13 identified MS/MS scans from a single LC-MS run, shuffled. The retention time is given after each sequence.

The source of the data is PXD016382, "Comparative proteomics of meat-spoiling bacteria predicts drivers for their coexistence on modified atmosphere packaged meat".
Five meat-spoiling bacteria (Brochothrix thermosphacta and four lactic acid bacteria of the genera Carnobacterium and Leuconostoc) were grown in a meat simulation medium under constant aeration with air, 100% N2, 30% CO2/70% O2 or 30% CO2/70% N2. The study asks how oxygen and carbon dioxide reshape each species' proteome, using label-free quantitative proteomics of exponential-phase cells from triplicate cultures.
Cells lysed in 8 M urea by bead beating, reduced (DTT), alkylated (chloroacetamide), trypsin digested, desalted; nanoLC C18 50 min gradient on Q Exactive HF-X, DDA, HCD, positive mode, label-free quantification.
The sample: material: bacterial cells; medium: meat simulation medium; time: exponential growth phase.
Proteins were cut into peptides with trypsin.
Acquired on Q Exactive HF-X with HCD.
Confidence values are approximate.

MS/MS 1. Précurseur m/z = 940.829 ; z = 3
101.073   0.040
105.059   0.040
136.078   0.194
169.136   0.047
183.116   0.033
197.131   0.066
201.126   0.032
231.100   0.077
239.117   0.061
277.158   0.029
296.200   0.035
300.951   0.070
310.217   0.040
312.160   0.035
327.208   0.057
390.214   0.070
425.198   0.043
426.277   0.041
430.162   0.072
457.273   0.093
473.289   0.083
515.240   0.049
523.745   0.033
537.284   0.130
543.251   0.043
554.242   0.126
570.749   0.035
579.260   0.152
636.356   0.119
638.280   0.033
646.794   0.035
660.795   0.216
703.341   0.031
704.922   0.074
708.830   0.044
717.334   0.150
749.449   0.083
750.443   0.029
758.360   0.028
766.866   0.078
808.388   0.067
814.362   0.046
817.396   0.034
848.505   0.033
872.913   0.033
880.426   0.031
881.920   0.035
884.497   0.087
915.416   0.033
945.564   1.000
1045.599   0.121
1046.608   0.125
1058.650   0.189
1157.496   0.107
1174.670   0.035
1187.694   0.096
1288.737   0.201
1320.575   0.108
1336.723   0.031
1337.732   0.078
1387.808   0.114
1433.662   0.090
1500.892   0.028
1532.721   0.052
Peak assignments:
y4: 390.21
y5: 537.28
y6: 636.36
y7: 749.45
y8: 848.51
y9: 945.56
y9^2: 473.29
y10: 1058.65
y11: 1187.69
y12: 1288.74
y13: 1387.81
y14: 1500.89
b2: 239.12
b3: 425.20
b4: 554.24
b6: 814.36
b7: 915.42
b9: 1157.50
b9^2: 579.26
b10: 1320.58
b10^2: 660.80
b11: 1433.66
b11^2: 717.33
b12: 1532.72
b12^2: 766.87
b13^2: 817.40
b14^2: 881.92
b9-NH3^2: 570.75
b11-NH3^2: 708.83
b12-NH3^2: 758.36
b13-H2O^2: 808.39
b14-H2O^2: 872.91
internal PV-CO: 169.14
internal VT-H2O: 183.12
internal PV: 197.13
internal VT: 201.13
internal TE: 231.10
internal YL: 277.16
internal LPV: 310.22
Q immonium: 101.07
Y immonium: 136.08
Peptide: THWEPYTNQYLVTELPVLVFGTGR
Match probability: 99%
RT: 65.7 min

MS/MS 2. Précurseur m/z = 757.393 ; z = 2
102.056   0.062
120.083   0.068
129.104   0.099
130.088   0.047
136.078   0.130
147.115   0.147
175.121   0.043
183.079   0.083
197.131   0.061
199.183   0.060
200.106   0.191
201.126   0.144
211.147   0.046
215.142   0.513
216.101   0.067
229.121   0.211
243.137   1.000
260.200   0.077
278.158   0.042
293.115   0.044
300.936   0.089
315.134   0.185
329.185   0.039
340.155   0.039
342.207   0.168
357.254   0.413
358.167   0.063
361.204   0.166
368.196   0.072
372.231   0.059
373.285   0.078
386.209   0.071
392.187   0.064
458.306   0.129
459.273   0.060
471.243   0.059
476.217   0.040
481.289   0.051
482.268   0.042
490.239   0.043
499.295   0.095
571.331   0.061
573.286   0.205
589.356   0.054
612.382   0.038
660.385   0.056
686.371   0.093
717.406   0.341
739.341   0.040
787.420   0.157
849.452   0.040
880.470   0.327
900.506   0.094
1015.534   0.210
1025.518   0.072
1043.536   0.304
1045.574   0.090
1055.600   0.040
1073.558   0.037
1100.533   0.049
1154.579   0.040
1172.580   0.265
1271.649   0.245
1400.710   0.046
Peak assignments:
y1: 147.12
y2: 260.20
y3: 357.25
y4: 458.31
y6: 660.39
y7: 717.41
y8: 880.47
y9: 1043.54
y10: 1172.58
y11: 1271.65
b2: 243.14
b3: 342.21
y1-H2O: 129.10
y1-NH3: 130.09
y5-H2O: 571.33
y9-H2O: 1025.52
y10-H2O: 1154.58
a2: 215.14
internal EV-CO: 201.13
internal PL: 211.15
internal EV: 229.12
internal EY: 293.12
internal EVE-H2O: 340.16
internal EVE: 358.17
internal VEY: 392.19
E immonium: 102.06
Y immonium: 136.08
Peptide: IEVEYYGAMTPLK
Match probability: 99%
RT: 51.3 min

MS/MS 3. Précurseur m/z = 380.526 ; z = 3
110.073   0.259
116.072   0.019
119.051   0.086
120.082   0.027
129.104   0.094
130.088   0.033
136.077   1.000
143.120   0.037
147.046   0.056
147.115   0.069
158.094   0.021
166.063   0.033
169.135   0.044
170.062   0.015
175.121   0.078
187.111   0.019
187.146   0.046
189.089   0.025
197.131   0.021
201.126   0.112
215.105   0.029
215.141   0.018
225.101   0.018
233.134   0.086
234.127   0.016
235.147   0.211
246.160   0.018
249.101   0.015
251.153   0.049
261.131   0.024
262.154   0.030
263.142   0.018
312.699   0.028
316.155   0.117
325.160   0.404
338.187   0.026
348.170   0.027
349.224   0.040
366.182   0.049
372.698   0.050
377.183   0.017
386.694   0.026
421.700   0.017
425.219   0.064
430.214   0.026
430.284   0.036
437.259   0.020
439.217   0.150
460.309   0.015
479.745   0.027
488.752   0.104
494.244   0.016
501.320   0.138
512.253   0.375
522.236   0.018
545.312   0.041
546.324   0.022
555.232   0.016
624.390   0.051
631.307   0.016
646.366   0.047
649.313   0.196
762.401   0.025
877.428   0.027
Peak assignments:
y1: 175.12
y2: 338.19
y3: 425.22
y4: 512.25
y5: 649.31
y5^2: 325.16
y6: 762.40
y7: 877.43
y7^2: 439.22
y8^2: 488.75
b2: 263.14
y1-NH3: 158.09
y4-H2O: 494.24
y5-H2O: 631.31
y5-H2O^2: 316.16
y6-H2O^2: 372.70
y7-H2O^2: 430.21
y8-H2O^2: 479.75
a2: 235.15
internal VD-CO: 187.11
internal VD: 215.11
internal HS: 225.10
internal IH: 251.15
internal DIH: 366.18
H immonium: 110.07
Y immonium: 136.08
Peptide: YVDIHSSYR
Match probability: 99%
RT: 31.5 min

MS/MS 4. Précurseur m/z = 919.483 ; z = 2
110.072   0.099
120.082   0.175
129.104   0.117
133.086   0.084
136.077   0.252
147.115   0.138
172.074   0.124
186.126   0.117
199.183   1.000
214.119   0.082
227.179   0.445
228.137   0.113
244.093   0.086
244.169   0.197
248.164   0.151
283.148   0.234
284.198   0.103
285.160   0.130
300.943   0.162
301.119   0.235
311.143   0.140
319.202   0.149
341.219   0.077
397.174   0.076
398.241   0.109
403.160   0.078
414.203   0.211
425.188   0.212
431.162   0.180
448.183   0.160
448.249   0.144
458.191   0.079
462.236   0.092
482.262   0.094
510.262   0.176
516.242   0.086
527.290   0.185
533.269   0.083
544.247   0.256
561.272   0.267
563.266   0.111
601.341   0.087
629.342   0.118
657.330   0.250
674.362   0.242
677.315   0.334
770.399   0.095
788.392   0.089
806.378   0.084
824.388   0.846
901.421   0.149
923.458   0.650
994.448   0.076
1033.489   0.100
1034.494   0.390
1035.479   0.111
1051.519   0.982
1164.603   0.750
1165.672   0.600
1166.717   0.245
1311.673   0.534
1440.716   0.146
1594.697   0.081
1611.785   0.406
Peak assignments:
y1: 147.12
y2: 248.16
y3: 319.20
y4: 448.25
y5: 563.27
y6: 677.32
y7: 824.39
y8: 923.46
y8^2: 462.24
y9: 1051.52
y10: 1164.60
y11: 1311.67
y12: 1440.72
y14: 1611.79
b2: 227.18
b3: 284.20
b4: 398.24
b5: 527.29
b6: 674.36
y1-H2O: 129.10
y7-H2O: 806.38
y9-NH3: 1034.49
b5-NH3: 510.26
b6-NH3: 657.33
a2: 199.18
internal GN: 172.07
internal QV: 228.14
internal NE: 244.09
internal IGN: 285.16
internal GNE: 301.12
internal IGNE: 414.20
F immonium: 120.08
Peptide: IIGNEFIQVFNDEATK
Match probability: 99%
RT: 59.2 min

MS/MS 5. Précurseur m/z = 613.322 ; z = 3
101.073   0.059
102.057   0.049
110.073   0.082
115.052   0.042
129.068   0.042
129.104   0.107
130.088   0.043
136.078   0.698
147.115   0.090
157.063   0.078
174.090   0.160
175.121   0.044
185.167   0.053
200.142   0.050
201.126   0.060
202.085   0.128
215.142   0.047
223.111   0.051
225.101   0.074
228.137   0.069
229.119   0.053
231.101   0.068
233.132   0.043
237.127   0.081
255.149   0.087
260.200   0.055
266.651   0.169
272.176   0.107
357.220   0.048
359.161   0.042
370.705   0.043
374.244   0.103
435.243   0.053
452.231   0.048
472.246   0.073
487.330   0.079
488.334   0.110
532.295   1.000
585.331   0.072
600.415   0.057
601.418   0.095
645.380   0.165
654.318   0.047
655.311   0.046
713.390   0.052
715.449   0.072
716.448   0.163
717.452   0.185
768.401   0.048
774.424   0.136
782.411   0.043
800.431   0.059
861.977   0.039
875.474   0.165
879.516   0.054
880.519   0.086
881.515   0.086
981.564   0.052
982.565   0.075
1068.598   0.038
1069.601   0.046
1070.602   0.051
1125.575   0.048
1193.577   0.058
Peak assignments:
y1: 175.12
y2: 272.18
y3: 435.24
y4: 532.30
y4^2: 266.65
y5: 645.38
y6: 774.42
y7: 875.47
y9: 1125.58
b3: 359.16
b4: 472.25
b5: 585.33
b6: 713.39
b7: 800.43
b10: 1193.58
y2-NH3: 255.15
b7-H2O: 782.41
internal DL-CO: 201.13
internal DL: 229.12
internal TE: 231.10
internal KDL: 357.22
Q immonium: 101.07
E immonium: 102.06
Y immonium: 136.08
Peptide: DKDLLQSYTELPYPR
Match probability: 99%
RT: 52.7 min

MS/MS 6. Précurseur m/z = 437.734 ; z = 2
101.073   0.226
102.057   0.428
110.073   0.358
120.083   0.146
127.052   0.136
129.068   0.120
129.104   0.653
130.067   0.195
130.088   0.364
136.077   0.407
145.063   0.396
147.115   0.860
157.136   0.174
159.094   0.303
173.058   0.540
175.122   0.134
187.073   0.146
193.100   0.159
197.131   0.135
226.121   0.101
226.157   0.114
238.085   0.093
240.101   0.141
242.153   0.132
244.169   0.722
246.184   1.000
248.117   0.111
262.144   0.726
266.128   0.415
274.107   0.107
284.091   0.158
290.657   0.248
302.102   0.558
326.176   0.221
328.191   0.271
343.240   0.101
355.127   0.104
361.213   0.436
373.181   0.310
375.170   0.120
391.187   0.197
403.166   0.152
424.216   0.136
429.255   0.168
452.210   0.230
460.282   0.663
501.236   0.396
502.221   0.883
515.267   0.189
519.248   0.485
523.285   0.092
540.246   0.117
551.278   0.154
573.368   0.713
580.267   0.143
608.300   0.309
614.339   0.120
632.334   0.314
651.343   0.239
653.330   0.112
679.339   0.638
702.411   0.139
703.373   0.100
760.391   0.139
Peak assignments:
y1: 147.12
y2: 246.18
y3: 361.21
y4: 460.28
y5: 573.37
y6: 702.41
b2: 173.06
b3: 302.10
y1-H2O: 129.10
y1-NH3: 130.09
b3-H2O: 284.09
a2: 145.06
a3: 274.11
internal IVD: 328.19
E immonium: 102.06
Peptide: DGEIVDVK
Match probability: 99%
Probably co-isolated: GAHWVGAIQEDK/3 at m/z 437.56, with b2 129.07, y2 262.14, b3 266.13, y3 391.19, b4 452.21, y4 519.25, b5 551.28, b6 608.30, y5 632.33, b7 679.34, y6 703.37, y7 760.39
RT: 35.7 min

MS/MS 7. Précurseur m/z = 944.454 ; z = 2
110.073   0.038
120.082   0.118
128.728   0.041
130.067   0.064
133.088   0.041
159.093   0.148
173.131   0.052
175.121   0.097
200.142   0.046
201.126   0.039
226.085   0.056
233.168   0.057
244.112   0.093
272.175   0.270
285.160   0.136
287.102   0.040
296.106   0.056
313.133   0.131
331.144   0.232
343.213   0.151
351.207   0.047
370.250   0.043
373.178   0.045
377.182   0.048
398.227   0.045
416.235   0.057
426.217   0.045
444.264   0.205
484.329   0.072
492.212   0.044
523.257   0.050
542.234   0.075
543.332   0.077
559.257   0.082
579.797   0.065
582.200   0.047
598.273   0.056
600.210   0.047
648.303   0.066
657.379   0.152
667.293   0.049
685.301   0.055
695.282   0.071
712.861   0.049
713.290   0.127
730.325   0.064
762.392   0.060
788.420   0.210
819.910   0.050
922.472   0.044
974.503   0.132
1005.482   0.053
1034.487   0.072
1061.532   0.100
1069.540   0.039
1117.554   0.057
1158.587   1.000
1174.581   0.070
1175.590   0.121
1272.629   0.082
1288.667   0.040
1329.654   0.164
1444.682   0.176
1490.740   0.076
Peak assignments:
y1: 175.12
y2: 272.18
y3: 343.21
y4: 444.26
y5: 543.33
y6: 657.38
y7: 788.42
y8: 974.50
y9: 1061.53
y10: 1158.59
y10^2: 579.80
y11: 1272.63
y12: 1329.65
y13: 1444.68
b2: 244.11
b3: 331.14
b5: 559.26
b7: 730.33
b3-H2O: 313.13
b4-H2O: 426.22
b6-H2O: 598.27
internal SI-CO: 173.13
internal SI: 201.13
internal DGN: 287.10
internal GSID: 373.18
W immonium: 159.09
Peptide: WGSIDGNPSWMNVTAPR
Match probability: 99%
Probably co-isolated: VANISDLGLNEIGVDSDR/2 at m/z 943.99, with b3 285.16, y3 377.18, y4 492.21, y6 648.30, y11 1174.58
RT: 54.1 min

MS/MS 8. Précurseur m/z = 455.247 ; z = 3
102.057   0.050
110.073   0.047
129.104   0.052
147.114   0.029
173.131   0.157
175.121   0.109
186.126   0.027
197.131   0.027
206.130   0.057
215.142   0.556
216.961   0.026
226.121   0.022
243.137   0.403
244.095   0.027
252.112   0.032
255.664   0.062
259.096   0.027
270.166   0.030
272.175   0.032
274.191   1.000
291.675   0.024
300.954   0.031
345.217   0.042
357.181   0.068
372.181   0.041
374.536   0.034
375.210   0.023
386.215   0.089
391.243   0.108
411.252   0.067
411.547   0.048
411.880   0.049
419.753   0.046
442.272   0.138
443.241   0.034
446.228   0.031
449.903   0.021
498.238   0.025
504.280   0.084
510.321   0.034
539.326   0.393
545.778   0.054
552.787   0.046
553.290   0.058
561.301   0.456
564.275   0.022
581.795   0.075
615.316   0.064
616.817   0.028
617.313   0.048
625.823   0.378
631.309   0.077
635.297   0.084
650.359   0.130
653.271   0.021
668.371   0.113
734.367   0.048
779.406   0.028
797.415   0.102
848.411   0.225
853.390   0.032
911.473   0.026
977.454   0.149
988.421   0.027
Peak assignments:
y1: 175.12
y2: 274.19
y5: 615.32
y6^2: 386.22
y8^2: 504.28
y9^2: 561.30
y9^3: 374.54
y10^2: 625.82
b2: 243.14
b3: 357.18
b6^2: 375.21
b9^2: 545.78
y7-NH3^2: 446.23
y9-NH3^2: 552.79
y10-H2O^2: 616.82
y10-NH3^2: 617.31
a2: 215.14
internal EN: 244.10
internal RPED: 498.24
E immonium: 102.06
H immonium: 110.07
y9-NH3^2+i: 553.29
Peptide: LENVHRPEDVR
Match probability: 99%
RT: 25.6 min

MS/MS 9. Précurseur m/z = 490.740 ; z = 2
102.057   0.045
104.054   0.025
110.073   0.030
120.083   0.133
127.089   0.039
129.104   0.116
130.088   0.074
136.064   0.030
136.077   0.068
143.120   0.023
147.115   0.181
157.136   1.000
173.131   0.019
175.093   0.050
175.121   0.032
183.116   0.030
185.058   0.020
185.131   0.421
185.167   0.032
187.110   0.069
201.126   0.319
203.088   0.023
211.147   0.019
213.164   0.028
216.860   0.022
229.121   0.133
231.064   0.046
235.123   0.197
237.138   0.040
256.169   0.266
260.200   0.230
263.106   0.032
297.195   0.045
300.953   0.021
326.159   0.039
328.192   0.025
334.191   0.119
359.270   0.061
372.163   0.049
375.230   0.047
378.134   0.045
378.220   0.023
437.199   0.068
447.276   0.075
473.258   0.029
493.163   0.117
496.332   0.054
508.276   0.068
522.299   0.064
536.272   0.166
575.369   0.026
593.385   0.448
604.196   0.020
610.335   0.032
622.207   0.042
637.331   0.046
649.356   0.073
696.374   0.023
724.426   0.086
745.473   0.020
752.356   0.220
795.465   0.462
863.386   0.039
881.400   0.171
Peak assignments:
y1: 147.12
y2: 260.20
y3: 375.23
y4: 522.30
y5: 637.33
y6: 752.36
y7: 881.40
b2: 229.12
y1-H2O: 129.10
y1-NH3: 130.09
y7-H2O: 863.39
a2: 201.13
internal DDF: 378.13
internal DDFD: 493.16
E immonium: 102.06
F immonium: 120.08
Peptide: VEDDFDIK
Match probability: 99%
RT: 41.1 min

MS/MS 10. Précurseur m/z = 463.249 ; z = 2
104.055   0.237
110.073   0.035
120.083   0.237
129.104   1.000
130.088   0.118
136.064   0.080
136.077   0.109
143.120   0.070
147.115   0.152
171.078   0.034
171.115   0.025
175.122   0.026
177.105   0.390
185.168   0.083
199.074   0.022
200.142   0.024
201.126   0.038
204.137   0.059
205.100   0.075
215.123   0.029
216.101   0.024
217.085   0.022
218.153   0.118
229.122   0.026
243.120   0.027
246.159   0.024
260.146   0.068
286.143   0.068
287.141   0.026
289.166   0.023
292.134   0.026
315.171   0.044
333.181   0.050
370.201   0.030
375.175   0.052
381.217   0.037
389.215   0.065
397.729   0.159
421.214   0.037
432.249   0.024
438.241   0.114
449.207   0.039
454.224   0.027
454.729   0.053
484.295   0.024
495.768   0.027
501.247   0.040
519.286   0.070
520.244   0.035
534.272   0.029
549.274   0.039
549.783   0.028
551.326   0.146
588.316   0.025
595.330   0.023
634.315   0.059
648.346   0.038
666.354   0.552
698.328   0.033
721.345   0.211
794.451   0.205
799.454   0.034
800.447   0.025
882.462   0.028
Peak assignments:
y1: 147.12
y2: 218.15
y3: 381.22
y4: 438.24
y5: 551.33
y6: 666.35
y7: 794.45
y7^2: 397.73
b2: 260.15
b3: 375.18
y1-H2O: 129.10
y1-NH3: 130.09
y2-H2O: 200.14
y2-NH3: 201.13
y4-NH3: 421.21
y6-H2O: 648.35
y7-NH3^2: 389.22
b2-NH3: 243.12
internal LG-CO: 143.12
internal LG: 171.12
internal DL: 229.12
internal DLG: 286.14
internal DLGY: 449.21
M immonium: 104.06
Y immonium: 136.08
Peptide: MKDLGYAK
Match probability: 99%
Probably co-isolated: GFSNSVEGK/2 at m/z 462.73, with y2 204.14, b2 205.10, b3 292.13, y3 333.18, y4 432.25, y5 519.29
RT: 27.8 min

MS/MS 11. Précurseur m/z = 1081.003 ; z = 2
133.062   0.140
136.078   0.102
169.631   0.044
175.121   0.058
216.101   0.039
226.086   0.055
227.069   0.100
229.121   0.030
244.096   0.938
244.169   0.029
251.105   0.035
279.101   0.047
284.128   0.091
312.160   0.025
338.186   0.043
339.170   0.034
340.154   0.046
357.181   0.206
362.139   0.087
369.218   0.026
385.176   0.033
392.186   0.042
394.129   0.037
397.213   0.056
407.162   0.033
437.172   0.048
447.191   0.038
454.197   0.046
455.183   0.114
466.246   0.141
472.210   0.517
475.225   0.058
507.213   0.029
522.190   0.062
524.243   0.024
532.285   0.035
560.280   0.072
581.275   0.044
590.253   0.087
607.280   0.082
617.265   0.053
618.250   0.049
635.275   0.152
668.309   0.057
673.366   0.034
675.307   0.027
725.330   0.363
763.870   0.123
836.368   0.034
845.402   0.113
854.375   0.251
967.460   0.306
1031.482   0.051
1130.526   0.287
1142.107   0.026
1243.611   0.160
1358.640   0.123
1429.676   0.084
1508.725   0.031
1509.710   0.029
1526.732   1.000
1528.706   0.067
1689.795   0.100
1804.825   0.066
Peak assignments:
y1: 175.12
y2: 338.19
y3: 466.25
y4: 581.28
y5: 668.31
y6: 725.33
y7: 854.38
y8: 967.46
y9: 1130.53
y10: 1243.61
y11: 1358.64
y12: 1429.68
y13: 1526.73
y13^2: 763.87
y14: 1689.80
y14^2: 845.40
y15: 1804.83
b2: 244.10
b3: 357.18
b4: 472.21
b5: 635.28
b9: 1031.48
y7-H2O: 836.37
y13-H2O: 1508.73
y13-NH3: 1509.71
b2-H2O: 226.09
b2-NH3: 227.07
b3-H2O: 339.17
b3-NH3: 340.15
b4-H2O: 454.20
b4-NH3: 455.18
b5-H2O: 617.27
b5-NH3: 618.25
a2: 216.10
a5: 607.28
internal LD: 229.12
internal DY-CO: 251.11
internal DY: 279.10
internal PAD: 284.13
internal LDY: 392.19
internal PADL: 397.21
internal DQY: 407.16
internal DYPA: 447.19
internal PADLY: 560.28
internal PADLYL: 673.37
Y immonium: 136.08
Peptide: DQLDYPADLYLEGSDQYR
Match probability: 99%
RT: 54.6 min

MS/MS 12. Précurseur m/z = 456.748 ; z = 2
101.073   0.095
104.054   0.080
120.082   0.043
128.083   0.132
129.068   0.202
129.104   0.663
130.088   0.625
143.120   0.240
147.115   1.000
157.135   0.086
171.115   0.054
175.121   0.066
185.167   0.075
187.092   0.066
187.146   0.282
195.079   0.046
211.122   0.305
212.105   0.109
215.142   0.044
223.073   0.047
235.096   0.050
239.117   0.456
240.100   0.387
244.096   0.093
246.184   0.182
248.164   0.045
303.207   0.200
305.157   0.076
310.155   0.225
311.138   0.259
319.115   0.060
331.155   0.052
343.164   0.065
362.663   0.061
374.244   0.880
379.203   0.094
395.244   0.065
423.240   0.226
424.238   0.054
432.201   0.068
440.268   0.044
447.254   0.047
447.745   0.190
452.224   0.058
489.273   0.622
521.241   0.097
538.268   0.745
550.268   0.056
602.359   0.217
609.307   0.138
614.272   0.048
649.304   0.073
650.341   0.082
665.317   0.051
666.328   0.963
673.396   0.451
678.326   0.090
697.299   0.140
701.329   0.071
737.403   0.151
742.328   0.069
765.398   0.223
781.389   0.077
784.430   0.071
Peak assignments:
y1: 147.12
y2: 246.18
y3: 303.21
y4: 374.24
y5: 489.27
y6: 602.36
y7: 673.40
b2: 240.10
b3: 311.14
y1-H2O: 129.10
y1-NH3: 130.09
y8-NH3: 784.43
b2-NH3: 223.07
b5-H2O: 521.24
b7-H2O: 649.30
a2: 212.11
precursor-H2O^2: 447.75
internal AG: 129.07
internal DAG: 244.10
internal DAGV: 343.16
Q immonium: 101.07
Peptide: (pyro)-QQAIDAGVK
Match probability: 99%
RT: 28.4 min

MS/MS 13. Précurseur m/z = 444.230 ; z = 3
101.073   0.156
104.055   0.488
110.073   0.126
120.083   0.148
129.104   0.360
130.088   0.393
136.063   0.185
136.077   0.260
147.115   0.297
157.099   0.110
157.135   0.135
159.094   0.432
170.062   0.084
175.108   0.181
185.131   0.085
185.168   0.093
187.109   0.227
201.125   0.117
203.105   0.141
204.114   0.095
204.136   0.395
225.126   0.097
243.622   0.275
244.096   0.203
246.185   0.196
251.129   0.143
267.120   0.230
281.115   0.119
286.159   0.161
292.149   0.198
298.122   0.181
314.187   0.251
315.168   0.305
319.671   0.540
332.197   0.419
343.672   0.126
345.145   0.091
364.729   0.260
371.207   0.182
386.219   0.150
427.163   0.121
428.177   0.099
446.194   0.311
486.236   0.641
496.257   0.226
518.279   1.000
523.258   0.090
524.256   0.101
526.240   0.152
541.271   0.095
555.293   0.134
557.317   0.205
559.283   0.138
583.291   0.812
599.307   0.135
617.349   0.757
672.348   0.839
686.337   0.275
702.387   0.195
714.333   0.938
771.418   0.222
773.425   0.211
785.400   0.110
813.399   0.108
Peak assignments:
y1: 147.12
y2: 204.14
y3: 332.20
y4: 518.28
y5: 617.35
b3: 371.21
b4: 486.24
b4^2: 243.62
b5: 583.29
b5^2: 292.15
b6: 714.33
b7: 813.40
y1-H2O: 129.10
y1-NH3: 130.09
y3-H2O: 314.19
y3-NH3: 315.17
y4-NH3^2: 251.13
a2: 187.11
a5: 555.29
a6: 686.34
internal VW: 286.16
Q immonium: 101.07
M immonium: 104.06
W immonium: 159.09
Peptide: DVRDPMVWQGK
Match probability: 99%
RT: 41.8 min